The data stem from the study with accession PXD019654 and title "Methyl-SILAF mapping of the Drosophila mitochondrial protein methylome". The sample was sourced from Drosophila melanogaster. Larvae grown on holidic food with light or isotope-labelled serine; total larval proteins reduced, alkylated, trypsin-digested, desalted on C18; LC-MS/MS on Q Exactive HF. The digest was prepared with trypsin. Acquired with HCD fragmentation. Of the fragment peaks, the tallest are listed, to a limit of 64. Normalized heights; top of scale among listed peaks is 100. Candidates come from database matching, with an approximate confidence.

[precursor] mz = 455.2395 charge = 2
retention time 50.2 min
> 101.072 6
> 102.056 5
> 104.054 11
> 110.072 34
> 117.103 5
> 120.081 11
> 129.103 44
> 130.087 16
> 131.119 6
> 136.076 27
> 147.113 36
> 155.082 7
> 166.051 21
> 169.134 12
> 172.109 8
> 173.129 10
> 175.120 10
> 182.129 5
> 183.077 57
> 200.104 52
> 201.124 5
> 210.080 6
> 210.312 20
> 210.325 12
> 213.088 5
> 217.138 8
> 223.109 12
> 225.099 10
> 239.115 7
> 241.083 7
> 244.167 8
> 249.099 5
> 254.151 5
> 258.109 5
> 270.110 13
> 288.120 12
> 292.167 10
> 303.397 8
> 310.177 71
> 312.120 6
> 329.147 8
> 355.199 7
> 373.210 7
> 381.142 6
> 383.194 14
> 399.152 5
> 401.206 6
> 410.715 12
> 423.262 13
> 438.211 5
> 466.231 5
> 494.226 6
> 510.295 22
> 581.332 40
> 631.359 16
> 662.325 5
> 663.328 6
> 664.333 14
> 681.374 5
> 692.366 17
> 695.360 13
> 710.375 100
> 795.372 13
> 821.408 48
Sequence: AQEASIYK
How sure: 99%
Runners-up: none found
Modifications: none
Error: +4.5 ppm
Bonds covered: 6 of 7
Protein: 2-hydroxyacyl-CoA lyase (Hacl, Q7K3B7)
Location: 169-176
Annotated peaks: 101.072 [immonium Q], 102.056 [immonium E], 129.103 [y1-18], 130.087 [y1-17], 136.076 [immonium Y], 147.113 [y1], 172.109 [a2], 173.129 [internal SI-28], 183.077 [b2-17], 200.104 [b2], 201.124 [internal SI], 258.109 [internal QE], 270.110 [internal EAS-18], 288.120 [internal EAS], 292.167 [y2-18], 310.177 [y2], 312.120 [b3-17], 329.147 [b3], 401.206 [internal EASI], 410.715 [y7-18^2], 423.262 [y3], 510.295 [y4], 581.332 [y5], 692.366 [y6-18], 710.375 [y6], 821.408 [y7-17]